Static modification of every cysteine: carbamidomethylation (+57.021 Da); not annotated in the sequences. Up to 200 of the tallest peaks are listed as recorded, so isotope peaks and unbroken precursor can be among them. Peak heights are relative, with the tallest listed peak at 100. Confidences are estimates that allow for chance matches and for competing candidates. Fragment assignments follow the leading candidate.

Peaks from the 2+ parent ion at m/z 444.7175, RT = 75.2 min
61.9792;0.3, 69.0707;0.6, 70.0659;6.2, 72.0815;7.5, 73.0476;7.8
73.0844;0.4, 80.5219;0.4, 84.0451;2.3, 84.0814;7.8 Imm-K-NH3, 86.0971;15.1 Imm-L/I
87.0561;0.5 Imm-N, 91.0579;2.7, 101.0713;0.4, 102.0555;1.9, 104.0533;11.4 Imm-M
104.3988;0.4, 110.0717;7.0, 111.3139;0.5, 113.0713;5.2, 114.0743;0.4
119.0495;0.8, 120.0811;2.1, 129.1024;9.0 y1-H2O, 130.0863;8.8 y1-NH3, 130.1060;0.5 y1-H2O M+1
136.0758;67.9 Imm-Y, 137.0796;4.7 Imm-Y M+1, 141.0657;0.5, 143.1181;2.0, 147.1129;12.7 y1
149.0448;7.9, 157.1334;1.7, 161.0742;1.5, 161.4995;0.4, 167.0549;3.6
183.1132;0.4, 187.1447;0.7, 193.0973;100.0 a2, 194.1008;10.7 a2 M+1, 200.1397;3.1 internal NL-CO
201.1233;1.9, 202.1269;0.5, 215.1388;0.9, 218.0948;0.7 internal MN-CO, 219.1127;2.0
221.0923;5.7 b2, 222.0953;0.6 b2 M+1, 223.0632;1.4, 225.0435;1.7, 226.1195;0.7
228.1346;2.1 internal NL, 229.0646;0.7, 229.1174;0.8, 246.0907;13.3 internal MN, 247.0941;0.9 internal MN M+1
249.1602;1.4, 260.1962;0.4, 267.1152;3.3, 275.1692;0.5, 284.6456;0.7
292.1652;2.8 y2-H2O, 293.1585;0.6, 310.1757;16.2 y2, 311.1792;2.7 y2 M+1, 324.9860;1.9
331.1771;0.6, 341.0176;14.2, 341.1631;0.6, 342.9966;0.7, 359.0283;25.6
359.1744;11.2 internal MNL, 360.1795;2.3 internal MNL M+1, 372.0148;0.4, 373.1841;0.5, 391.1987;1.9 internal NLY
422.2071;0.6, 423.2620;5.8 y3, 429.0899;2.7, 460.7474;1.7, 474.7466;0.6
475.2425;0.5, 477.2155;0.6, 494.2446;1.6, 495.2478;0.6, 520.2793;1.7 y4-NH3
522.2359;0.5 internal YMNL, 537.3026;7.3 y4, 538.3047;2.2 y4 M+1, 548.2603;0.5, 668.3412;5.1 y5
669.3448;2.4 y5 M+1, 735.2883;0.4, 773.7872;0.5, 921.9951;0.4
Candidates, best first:
1. GYMNLYK	firm, 99%
PTMs: none; Elemental formula: C41H61N9O11S; Theoretical neutral mass: 887.4211 Da; Bonds covered: 5 of 6; Neutral mass: 887.420 Da

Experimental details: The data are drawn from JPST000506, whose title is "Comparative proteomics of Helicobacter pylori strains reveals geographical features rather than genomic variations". Experimental condition: organism: Helicobacter pylori. Proteolytic enzyme: trypsin.